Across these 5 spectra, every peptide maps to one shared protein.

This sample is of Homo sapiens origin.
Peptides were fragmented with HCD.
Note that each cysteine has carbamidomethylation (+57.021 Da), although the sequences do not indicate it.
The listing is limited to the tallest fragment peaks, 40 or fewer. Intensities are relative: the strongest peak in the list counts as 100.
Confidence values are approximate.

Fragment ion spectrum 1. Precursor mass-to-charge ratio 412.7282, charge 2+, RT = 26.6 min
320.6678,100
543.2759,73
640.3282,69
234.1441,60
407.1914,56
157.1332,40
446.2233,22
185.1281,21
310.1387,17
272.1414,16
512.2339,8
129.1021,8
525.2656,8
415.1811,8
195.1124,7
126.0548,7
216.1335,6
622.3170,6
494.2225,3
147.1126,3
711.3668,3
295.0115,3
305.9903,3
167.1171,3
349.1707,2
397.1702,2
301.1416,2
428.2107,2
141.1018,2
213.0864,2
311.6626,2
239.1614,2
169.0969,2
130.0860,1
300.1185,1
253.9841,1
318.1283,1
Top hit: LAPPPDSK
Confidence: 0.99
What each peak is: y6++ 320.6678; y5 543.2759; y6 640.3282; y2 234.1441; internal PPPD 407.1914; a2 157.1332; y4 446.2233; b2 185.1281; internal PPD 310.1387; y5++ 272.1414; y1-H2O 129.1021; y5-H2O 525.2656; internal PP 195.1124; y2-H2O 216.1335; y6-H2O 622.3170; internal PPPDS 494.2225; y1 147.1126; y7 711.3668; b2-H2O 167.1171; y3 349.1707; internal PPDS 397.1702; y4-H2O 428.2107; internal AP-CO 141.1018; internal PD 213.0864; y6-H2O++ 311.6626; internal AP 169.0969; y1-NH3 130.0860; internal PDS 300.1185

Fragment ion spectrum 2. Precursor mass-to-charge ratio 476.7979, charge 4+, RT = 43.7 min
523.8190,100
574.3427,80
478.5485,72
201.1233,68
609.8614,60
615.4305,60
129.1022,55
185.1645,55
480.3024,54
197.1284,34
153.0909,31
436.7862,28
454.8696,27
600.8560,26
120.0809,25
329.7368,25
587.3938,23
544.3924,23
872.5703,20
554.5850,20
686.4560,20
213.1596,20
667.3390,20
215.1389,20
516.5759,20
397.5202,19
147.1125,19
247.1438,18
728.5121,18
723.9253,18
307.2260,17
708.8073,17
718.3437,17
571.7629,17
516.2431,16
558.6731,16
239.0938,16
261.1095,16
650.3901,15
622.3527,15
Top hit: VIKVFVATSSGSIAIRKK
Confidence: 0.99
What each peak is: y10++ 523.8190; y11++ 574.3427; internal SI 201.1233; y12++ 609.8614; y5 615.4305; y1-H2O 129.1022; a2 185.1645; y9++ 480.3024; y8++ 436.7862; y12-H2O++ 600.8560; imm F 120.0809; b5 587.3938; y4 544.3924; y8 872.5703; b6 686.4560; b2 213.1596; y1 147.1125; internal VF 247.1438; y6 728.5121; y14-H2O++ 723.9253; y13-H2O++ 650.3901

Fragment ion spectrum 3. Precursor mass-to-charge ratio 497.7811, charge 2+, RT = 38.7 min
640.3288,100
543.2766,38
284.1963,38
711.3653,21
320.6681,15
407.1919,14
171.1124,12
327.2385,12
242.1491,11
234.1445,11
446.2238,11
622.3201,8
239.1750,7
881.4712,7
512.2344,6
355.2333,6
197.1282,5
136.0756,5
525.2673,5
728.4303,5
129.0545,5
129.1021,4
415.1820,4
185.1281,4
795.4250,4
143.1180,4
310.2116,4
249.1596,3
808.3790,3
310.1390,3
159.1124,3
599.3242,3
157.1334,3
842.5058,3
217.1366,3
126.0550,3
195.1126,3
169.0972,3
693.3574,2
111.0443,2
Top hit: LGLAPPPDSK
Confidence: 0.99
What each peak is: y6 640.3288; y5 543.2766; b3 284.1963; y7 711.3653; y6++ 320.6681; internal PPPD 407.1919; b2 171.1124; a4 327.2385; internal GLA 242.1491; y2 234.1445; y4 446.2238; y6-H2O 622.3201; y9 881.4712; b4 355.2333; y5-H2O 525.2673; y1-H2O 129.1021; internal LA 185.1281; a2 143.1180; internal PPD 310.1390; internal LA-CO 157.1334; internal PP 195.1126; internal AP 169.0972; y7-H2O 693.3574

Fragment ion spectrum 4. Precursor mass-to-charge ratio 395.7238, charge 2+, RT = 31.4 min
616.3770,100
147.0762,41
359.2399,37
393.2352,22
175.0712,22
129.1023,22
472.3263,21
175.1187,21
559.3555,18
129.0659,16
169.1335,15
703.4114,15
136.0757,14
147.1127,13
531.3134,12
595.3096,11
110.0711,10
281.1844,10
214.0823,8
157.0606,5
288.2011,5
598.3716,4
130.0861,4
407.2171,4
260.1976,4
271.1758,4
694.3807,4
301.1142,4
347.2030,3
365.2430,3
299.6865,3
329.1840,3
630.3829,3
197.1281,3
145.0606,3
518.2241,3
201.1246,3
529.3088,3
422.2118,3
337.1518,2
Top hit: SSGSIAIR
Confidence: 0.99
What each peak is: y6 616.3770; a2 147.0762; y3 359.2399; b2 175.0712; y4 472.3263; y1 175.1187; y5 559.3555; y7 703.4114; b3-H2O 214.0823; b2-H2O 157.0606; y2 288.2011; y6-H2O 598.3716; y2-NH3 271.1758; b4-H2O 301.1142; y6-H2O++ 299.6865; internal GSIA 329.1840; internal SG 145.0606; internal SI 201.1246

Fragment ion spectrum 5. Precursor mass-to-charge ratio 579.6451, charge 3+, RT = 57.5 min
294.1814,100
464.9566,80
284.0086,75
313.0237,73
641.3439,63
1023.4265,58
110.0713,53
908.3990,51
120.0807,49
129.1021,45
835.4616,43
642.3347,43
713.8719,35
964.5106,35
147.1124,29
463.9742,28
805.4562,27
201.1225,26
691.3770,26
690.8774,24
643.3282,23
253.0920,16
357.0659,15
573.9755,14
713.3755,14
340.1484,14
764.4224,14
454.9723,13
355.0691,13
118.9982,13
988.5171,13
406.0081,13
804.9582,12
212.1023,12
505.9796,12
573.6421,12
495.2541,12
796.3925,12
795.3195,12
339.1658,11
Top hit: QEVVGFLEANKIDFK
Confidence: 0.99
What each peak is: y2 294.1814; y11++ 641.3439; imm F 120.0807; y1-H2O 129.1021; y7 835.4616; b6-H2O 642.3347; b13-NH3++ 713.8719; y8 964.5106; y1 147.1124; y12++ M+1 691.3770; y12++ 690.8774; precursor-NH3+++ 573.9755; b13-H2O++ 713.3755; b3-NH3 340.1484; y6 764.4224; precursor-H2O+++ 573.6421; b5-H2O 495.2541; b3-H2O 339.1658

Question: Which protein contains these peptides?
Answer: SH3 domain-binding glutamic acid-rich protein (SH3BGR, P55822).

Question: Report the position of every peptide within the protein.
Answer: VIKVFVATSSGSIAIRKK (65-82), SSGSIAIR (73-80), QEVVGFLEANKIDFK (84-98), LGLAPPPDSK (158-167), LAPPPDSK (160-167).

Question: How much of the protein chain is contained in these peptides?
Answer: 43 of 239 residues; coverage 18%.